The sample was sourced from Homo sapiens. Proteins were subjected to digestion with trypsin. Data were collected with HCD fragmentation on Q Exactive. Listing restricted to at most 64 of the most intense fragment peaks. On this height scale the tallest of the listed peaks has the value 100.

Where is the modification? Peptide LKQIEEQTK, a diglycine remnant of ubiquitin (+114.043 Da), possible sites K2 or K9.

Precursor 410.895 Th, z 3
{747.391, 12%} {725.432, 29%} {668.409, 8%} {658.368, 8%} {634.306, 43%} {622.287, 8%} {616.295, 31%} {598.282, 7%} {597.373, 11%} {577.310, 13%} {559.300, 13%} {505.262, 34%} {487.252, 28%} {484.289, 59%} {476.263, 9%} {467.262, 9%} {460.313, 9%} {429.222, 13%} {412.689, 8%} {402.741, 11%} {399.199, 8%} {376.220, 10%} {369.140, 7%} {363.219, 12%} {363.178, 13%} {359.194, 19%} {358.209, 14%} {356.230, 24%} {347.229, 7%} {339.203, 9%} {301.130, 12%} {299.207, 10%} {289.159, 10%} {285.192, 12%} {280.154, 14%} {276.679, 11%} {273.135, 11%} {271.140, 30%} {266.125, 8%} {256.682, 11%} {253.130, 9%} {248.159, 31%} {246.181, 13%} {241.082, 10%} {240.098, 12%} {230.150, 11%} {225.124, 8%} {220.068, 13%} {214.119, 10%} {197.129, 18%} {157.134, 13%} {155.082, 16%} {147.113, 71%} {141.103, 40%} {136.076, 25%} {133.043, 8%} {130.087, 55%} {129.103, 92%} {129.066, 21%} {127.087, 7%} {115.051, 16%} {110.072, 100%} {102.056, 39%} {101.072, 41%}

With the modification at K2, the peptide reads LK(+114.04)QIEEQTK. Modification at K2 explains y1 at 147.113, b3 at 484.289 and y5 at 634.306; modification at K9 does not.

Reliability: 99%
Marked peaks: immonium Q (101.072), immonium E (102.056), y1-H2O (129.103), y1-NH3 (130.087), y1 (147.113), y2-H2O (230.150), y2 (248.159), b2-NH3 (339.203), b2 (356.230), y3-H2O (358.209), y3-NH3 (359.194), y3 (376.220), y7-H2O++ (429.222), b3-NH3 (467.262), b3 (484.289), y4-H2O (487.252), y4 (505.262), y8++ (559.300), b4 (597.373), y5-H2O (616.295), y5 (634.306), y6 (747.391)